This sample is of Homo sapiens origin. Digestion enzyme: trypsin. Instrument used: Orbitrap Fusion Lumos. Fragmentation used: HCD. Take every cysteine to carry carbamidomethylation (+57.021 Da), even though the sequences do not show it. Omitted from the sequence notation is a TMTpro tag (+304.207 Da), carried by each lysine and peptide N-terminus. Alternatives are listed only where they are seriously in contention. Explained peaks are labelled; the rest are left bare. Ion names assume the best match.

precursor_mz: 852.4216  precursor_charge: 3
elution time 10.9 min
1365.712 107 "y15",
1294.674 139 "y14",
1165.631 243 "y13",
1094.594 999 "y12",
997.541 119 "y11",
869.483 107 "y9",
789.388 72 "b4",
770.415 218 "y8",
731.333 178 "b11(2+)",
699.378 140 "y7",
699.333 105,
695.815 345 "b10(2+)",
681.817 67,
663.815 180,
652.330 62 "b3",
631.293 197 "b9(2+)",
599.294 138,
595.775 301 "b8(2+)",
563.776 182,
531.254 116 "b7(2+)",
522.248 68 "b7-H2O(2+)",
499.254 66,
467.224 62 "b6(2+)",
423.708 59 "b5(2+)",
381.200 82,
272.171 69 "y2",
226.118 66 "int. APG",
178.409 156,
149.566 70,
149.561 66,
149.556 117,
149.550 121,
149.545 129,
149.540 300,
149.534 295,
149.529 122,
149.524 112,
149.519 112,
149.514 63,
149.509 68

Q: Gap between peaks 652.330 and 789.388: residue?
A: The distance between the peaks is 137.058, which fits the residue mass of histidine (H), 137.059.

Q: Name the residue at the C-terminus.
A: Arginine (R).

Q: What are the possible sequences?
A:
#1 EM(ox)AHGSQEAEAPGAVAGAAEVPR: 99%